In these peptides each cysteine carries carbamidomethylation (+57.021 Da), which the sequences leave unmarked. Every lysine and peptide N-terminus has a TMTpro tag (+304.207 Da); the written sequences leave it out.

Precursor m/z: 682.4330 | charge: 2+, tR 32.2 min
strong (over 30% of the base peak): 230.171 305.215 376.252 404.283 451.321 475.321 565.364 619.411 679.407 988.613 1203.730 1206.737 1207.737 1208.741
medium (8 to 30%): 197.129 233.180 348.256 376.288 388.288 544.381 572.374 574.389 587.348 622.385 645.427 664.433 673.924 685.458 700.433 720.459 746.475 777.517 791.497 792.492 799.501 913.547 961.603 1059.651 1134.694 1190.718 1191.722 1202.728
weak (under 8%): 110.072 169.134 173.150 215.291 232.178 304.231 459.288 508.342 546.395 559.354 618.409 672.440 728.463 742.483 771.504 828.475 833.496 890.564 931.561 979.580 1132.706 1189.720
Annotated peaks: 305.215: cleaved tag, 348.256: a1, 376.252: b1, 451.321: y1, 508.342: y2, 544.381: a3, 565.364: y3, 572.374: b3, 622.385: y4, 673.924: p-NH3²⁺, 679.407: y5, 685.458: b4, 742.483: b5, 771.504: a6, 792.492: y6, 799.501: b6, 913.547: b8, 988.613: y8
Sequences that fit:
1. APVIGGGGK [confident]
PTMs: only the fixed ones
Formula: C49[13C]14H108N12[15N]4O16
Precursor mass error: +2.5 ppm
Intensity explained: 36%
Bond coverage: 7 of 8
Protein: Centrosomal protein of 76 kDa (CEP76, Q8TAP6)
Residues: 351-359
Precursor neutral mass: 1362.851 Da

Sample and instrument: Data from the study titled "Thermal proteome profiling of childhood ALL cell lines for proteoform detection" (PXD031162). Sampled organism(s): Homo sapiens. Conditions of this sample: material: cells; health: childhood B cell precursor acute lymphoblastic leukemia; extract: soluble protein after heat treatment; fraction: 57. Protein cleavage by trypsin. Which instrument and fragmentation? Q Exactive HF and HCD.